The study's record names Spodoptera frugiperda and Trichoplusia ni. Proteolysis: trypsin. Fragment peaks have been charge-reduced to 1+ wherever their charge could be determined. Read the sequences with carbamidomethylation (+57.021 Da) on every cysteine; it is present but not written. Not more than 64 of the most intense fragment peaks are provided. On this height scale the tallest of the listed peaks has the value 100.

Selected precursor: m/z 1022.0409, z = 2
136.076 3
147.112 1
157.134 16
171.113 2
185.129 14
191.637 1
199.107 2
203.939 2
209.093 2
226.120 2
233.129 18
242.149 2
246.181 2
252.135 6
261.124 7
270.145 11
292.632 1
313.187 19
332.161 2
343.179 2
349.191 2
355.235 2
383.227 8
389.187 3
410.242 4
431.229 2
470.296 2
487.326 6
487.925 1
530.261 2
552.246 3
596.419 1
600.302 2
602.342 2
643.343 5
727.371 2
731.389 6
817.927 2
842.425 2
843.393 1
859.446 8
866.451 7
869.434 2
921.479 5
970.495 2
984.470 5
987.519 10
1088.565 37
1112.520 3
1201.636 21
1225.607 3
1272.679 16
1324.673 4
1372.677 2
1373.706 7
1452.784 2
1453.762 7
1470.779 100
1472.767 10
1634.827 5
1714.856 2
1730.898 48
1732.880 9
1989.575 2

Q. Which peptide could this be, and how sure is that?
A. ALQPYPTAITQQEDQLVK (almost certain, 99%)

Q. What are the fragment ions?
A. 136.076 Imm-Y, 147.112 y1, 157.134 a2, 171.113 internal-PT-CO, 185.129 b2, 199.107 internal-PT, 226.120 internal-QP, 233.129 internal-PY-CO, 242.149 internal-LQ, 246.181 y2, 252.135 internal-PTA-H2O, 261.124 internal-PY, 270.145 internal-PTA, 313.187 b3, 383.227 internal-PTAI, 410.242 b4, 470.296 y4-NH3, 487.326 y4, 530.261 internal-PYPTA, 602.342 y5, 643.343 internal-PYPTAI, 727.371 y13-NH3^2, 731.389 y6, 842.425 b8, 859.446 y7, 921.479 y16-NH3^2, 970.495 y8-NH3, 987.519 y8, 1088.565 y9, 1201.636 y10, 1272.679 y11, 1373.706 y12, 1452.784 y13-H2O, 1453.762 y13-NH3, 1470.779 y13, 1730.898 y15

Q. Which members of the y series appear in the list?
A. y1, y2, y4, y5, y6, y7, y8, y9, y10, y11, y12, y13 and y15.

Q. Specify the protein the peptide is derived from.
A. Dolichyl-diphosphooligosaccharide--protein glycosyltransferase subunit 1 (LOC113496782, A0A7E5VU81, Trichoplusia ni), residues 140 to 157.

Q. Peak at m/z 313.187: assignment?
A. Ion: b3. m/z: 313.187. Corresponds to the first 3 residues (ALQ), charge 1+.